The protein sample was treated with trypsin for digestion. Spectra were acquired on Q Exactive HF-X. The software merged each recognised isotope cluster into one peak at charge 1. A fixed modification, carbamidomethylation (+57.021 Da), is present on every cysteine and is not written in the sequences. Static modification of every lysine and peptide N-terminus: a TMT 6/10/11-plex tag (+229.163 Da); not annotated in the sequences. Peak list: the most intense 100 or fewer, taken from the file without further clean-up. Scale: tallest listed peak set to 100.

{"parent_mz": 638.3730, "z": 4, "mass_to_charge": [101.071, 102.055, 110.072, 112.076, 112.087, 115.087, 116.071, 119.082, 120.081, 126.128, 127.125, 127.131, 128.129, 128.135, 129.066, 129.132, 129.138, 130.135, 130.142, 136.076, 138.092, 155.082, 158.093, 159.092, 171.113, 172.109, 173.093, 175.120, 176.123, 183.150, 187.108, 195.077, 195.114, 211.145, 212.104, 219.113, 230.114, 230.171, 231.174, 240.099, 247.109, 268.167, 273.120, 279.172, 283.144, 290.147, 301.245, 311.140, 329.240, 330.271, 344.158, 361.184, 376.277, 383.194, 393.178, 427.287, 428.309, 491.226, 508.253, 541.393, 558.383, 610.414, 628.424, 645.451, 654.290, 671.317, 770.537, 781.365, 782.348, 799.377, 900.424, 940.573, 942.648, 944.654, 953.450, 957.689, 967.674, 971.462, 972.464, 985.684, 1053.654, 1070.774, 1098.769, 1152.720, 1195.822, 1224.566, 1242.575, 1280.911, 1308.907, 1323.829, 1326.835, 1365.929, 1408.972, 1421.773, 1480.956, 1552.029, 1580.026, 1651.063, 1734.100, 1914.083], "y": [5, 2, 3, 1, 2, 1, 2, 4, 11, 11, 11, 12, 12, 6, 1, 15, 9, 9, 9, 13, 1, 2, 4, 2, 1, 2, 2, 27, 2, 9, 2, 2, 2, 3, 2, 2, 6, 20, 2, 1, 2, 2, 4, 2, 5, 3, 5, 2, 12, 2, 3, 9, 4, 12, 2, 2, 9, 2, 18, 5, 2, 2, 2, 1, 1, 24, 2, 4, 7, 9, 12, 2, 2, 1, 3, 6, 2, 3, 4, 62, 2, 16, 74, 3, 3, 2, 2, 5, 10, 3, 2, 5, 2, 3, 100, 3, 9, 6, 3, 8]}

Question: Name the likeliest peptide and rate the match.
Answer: VVLSKLPIGDVATQYFADR
Estimated confidence: very strong

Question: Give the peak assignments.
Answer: 175.120 (y(1) +R), 290.147 (y(2) +D), 361.184 (y(3) +A), 508.253 (y(4) +F), 671.317 (y(5) +Y), 799.377 (y(6) +Q), 900.424 (y(7) +T), 971.462 (y(8) +A), 1242.575 (y(11) +GDV), 329.240 (b(1) +V), 428.309 (b(2) +V), 541.393 (b(3) +L), 628.424 (b(4) +S), 985.684 (b(5) +K), 1098.769 (b(6) +L), 1195.822 (b(7) +P), 1308.907 (b(8) +I), 1365.929 (b(9) +G), 1480.956 (b(10) +D), 1580.026 (b(11) +V), 1651.063 (b(12) +A), 158.093 (y(1)-NH3), 273.120 (y(2)-NH3), 344.158 (y(3)-NH3), 491.226 (y(4)-NH3), 654.290 (y(5)-NH3), 781.365 (y(6)-H2O), 782.348 (y(6)-NH3), 953.450 (y(8)-H2O), 1224.566 (y(11)-H2O), 610.414 (b(4)-H2O), 967.674 (b(5)-H2O), 1734.100 (b(13)-H2O), 301.245 (a(1)), 957.689 (a(5)), 1070.774 (a(6)), 1280.911 (a(8)), 1552.029 (a(11)), 155.082 (internal AT-H2O), 171.113 (internal IG), 173.093 (internal AT), 183.150 (internal LP-CO), 211.145 (internal LP), 212.104 (internal TQ-H2O), 219.113 (internal FA), 230.114 (internal TQ), 268.167 (internal PIG), 283.144 (internal YF-CO), 311.140 (internal YF), 383.194 (internal PIGD), 393.178 (internal TQY), 558.383 (internal LSK), 101.071 (imm. Q), 112.087 (imm. R-NH3), 120.081 (imm. F), 136.076 (imm. Y), 230.171 (cleaved tag), 126.128 (tag reporter), 127.125 (tag reporter), 127.131 (tag reporter), 128.129 (tag reporter), 128.135 (tag reporter), 129.132 (tag reporter), 129.138 (tag reporter), 130.135 (tag reporter), 130.142 (tag reporter), 176.123 (y(1) isotope), 231.174 (cleaved tag isotope)

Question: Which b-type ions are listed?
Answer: b1, b2, b3, b4, b5, b6, b7, b8, b9, b10, b11 and b12.